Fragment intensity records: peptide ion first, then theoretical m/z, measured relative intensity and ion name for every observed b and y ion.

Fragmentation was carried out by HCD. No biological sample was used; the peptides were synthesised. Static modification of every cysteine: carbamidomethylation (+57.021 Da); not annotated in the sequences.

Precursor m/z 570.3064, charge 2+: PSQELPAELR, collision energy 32
175.12  68 = y1 / 185.09  114 = b2 / 288.20  189 = y2 / 293.17  69 = y5^2 / 313.15  95 = b3
349.71  9 = y6^2 / 417.25  19 = y3 / 442.19  241 = b4 / 478.26  13 = y8^2 / 488.28  39 = y4
555.28  79 = b5 / 585.34  999 = y5 / 698.42  357 = y6 / 827.46  372 = y7 / 852.41  12 = b8
955.52  270 = y8 / 965.49  7 = b9 / 1042.55  552 = y9

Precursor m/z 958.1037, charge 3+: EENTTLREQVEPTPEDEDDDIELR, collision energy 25
175.12  104 = y1 / 259.09  58 = b2 / 288.20  69 = y2 / 417.25  54 = y3 / 530.33  64 = y4
551.26  69 = b9^2 / 600.80  77 = b10^2 / 665.32  80 = b11^2 / 673.29  999 = y11^2 / 723.82  56 = y12^2
760.38  56 = y6 / 764.37  118 = b13^2 / 772.34  414 = y13^2 / 836.86  103 = y14^2 / 844.42  138 = b7
875.41  61 = y7 / 973.46  91 = b8 / 1004.45  78 = y8 / 1101.52  88 = b9 / 1119.48  147 = y9
1200.06  78 = y20^2 / 1200.59  238 = b10 / 1248.52  72 = y10 / 1307.61  60 = y22^2 / 1329.63  555 = b11
1345.58  570 = y11 / 1527.73  185 = b13 / 1543.68  254 = y13

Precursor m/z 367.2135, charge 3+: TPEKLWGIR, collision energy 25
173.12  1 = y3^2 / 175.12  69 = y1 / 199.11  127 = b2 / 266.16  17 = y4^2 / 285.17  2 = b5^2
288.20  25 = y2 / 322.70  8 = y5^2 / 328.15  5 = b3 / 345.22  370 = y3 / 378.21  6 = b6^2
386.75  128 = y6^2 / 451.27  211 = y7^2 / 499.79  999 = y8^2 / 531.30  342 = y4 / 569.33  12 = b5
644.39  279 = y5 / 772.48  189 = y6 / 901.53  92 = y7

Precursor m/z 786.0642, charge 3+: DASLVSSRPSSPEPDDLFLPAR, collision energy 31
175.12  89 = y1 / 187.07  219 = b2 / 274.10  383 = b3 / 343.21  235 = y3 / 387.19  219 = b4
456.29  162 = y4 / 486.26  69 = b5 / 522.28  265 = y9^2 / 573.29  18 = b6 / 603.36  270 = y5
635.33  34 = y11^2 / 657.32  15 = b13^2 / 678.84  13 = y12^2 / 716.45  180 = y6 / 770.89  26 = y14^2
816.42  136 = b8 / 831.47  155 = y7 / 848.94  64 = y15^2 / 892.45  205 = y16^2 / 913.47  16 = b9
935.97  999 = y17^2 / 946.50  82 = y8 / 985.50  788 = y18^2 / 1000.51  25 = b10 / 1042.04  137 = y19^2
1043.55  399 = y9 / 1085.56  102 = y20^2 / 1087.54  93 = b11 / 1172.59  32 = y10 / 1269.65  56 = y11
1313.63  161 = b13 / 1540.76  35 = y14

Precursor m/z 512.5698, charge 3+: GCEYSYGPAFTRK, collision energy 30
147.11  102 = y1 / 202.63  6 = y3^2 / 218.06  814 = b2 / 276.17  47 = y4^2 / 303.21  50 = y2
347.10  210 = b3 / 360.21  551 = y6^2 / 388.72  740 = y7^2 / 404.26  198 = y3 / 470.26  464 = y8^2
510.17  18 = b4 / 513.77  835 = y9^2 / 551.33  450 = y4 / 595.30  912 = y10^2 / 597.20  44 = b5
622.37  351 = y5 / 659.82  999 = y11^2 / 719.42  768 = y6 / 760.26  25 = b6 / 776.44  973 = y7
817.28  21 = b7 / 939.50  278 = y8 / 1026.54  345 = y9 / 1189.60  12 = y10